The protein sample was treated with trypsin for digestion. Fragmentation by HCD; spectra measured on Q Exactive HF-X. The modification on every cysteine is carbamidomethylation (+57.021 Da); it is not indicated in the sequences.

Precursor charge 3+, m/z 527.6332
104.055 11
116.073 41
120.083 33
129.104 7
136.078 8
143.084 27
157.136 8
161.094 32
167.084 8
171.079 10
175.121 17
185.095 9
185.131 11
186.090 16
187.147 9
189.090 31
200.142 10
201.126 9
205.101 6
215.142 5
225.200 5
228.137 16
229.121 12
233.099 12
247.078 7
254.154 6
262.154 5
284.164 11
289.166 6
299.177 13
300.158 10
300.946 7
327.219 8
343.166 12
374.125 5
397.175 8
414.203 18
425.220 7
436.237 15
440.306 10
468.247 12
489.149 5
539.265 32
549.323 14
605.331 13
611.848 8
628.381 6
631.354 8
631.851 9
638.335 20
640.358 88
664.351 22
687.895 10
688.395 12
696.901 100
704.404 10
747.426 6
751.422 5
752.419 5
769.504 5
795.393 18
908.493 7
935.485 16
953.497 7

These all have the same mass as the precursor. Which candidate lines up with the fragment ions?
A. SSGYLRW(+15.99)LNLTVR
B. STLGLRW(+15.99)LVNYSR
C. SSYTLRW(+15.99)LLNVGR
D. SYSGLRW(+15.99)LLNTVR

B

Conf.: 90%
Peak labels: y1 175.121; y2 262.154; y3 425.220; y4 539.265; y5 638.335; y6 751.422; y7 953.497; y9^2 611.848; y10^2 640.358; y11^2 696.901; y12^2 747.426; b2 189.090; b6 628.381; y7-H2O 935.485; y7-H2O^2 468.247; y10-H2O^2 631.354; y11-H2O^2 687.895; b2-H2O 171.079; b3-H2O 284.164; a2 161.094; internal TL-CO 187.147; internal TL 215.142; internal GLR 327.219; internal LGLR 440.306; Y immonium 136.078; y10-H2O^2 iso1 631.851; y11-H2O^2 iso1 688.395